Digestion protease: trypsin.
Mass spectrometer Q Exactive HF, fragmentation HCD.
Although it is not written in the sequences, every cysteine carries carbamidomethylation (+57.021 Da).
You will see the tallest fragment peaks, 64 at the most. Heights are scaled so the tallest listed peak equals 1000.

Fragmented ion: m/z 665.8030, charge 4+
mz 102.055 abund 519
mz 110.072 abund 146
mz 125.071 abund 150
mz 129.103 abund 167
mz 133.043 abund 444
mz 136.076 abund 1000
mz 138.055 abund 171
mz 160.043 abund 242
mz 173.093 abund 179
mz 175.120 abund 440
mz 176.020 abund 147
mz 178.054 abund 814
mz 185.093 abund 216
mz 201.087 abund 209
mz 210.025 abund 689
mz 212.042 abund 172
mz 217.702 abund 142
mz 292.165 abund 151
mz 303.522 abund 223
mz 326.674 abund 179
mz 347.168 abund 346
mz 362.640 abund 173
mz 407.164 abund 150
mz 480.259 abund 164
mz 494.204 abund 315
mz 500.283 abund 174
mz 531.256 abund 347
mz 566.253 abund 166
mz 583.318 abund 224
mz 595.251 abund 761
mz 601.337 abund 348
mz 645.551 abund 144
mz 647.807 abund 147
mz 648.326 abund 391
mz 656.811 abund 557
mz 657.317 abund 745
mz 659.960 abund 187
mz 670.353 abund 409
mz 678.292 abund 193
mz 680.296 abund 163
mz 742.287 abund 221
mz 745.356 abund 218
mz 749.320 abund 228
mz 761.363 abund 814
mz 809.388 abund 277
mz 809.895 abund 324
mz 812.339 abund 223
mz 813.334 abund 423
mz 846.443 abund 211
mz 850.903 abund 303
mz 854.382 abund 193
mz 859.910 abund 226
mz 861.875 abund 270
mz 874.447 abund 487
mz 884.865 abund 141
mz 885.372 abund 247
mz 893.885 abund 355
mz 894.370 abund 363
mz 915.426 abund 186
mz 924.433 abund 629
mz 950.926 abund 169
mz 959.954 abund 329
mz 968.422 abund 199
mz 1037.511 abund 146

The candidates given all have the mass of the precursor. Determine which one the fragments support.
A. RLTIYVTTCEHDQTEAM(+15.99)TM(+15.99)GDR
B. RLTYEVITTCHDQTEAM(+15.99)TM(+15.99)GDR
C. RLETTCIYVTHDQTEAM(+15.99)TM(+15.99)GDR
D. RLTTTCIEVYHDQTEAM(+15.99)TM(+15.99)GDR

Answer: C
Looking at matched b and y ions, we get 12 for A, 12 for B, 19 for C and 13 for D.

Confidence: 0.99
Matched peaks: 175.120: y1 | 347.168: y3 | 494.204: y4 | 595.251: y5 | 742.287: y6 | 813.334: y7 | 407.164: y7^2+ | 812.339: y14^2+ | 893.885: y15^2+ | 500.283: b4 | 601.337: b5 | 761.363: b6 | 874.447: b7 | 1037.511: b8 | 745.356: b12^2+ | 809.388: b13^2+ | 859.910: b14^2+ | 924.433: b15^2+ | 959.954: b16^2+ | 531.256: y5-CH4SO | 678.292: y6-CH4SO | 362.640: y6-H2O^2+ | 861.875: y15-CH4SO^2+ | 884.865: y15-H2O^2+ | 885.372: y15-NH3^2+ | 583.318: b5-H2O | 292.165: b5-H2O^2+ | 850.903: b14-H2O^2+ | 915.426: b15-H2O^2+ | 173.093: int(EA-CO) | 201.087: int(EA) | 102.055: imm(E) | 110.072: imm(H) | 133.043: imm(C(cam)) | 136.076: imm(Y) | 809.895: b13^2+ isotope